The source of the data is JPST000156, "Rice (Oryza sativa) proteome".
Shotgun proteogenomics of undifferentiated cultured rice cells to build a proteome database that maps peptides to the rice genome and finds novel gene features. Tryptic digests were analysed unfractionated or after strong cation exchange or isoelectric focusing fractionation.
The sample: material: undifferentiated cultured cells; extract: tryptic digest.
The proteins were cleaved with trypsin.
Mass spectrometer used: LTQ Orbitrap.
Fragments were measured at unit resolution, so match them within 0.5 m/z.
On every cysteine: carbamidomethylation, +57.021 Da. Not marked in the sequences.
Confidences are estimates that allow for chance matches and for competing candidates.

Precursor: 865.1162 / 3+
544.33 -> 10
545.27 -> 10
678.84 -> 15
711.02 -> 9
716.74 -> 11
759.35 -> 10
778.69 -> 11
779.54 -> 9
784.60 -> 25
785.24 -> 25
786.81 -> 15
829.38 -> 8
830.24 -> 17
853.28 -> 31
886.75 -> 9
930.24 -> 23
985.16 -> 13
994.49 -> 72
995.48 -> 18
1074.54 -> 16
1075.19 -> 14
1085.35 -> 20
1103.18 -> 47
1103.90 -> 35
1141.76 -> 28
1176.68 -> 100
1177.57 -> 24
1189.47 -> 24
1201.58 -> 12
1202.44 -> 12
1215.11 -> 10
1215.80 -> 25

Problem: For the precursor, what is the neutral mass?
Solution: Using (m/z − 1.00728) × 3, the mass is 2592.327 Da.

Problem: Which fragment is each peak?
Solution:
1176.68,y21^2
994.49,y18^2
1103.18,y20^2
1141.76,b21-18^2
930.24,y17^2
830.24,y15^2
1074.54,y19^2
1201.58,y10
1215.11,b22-18^2
544.33,y4
759.35,y6
886.75,y16^2

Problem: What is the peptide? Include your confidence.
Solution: QLFGCESLTAVSVSELLSQHLFK [high, 99%]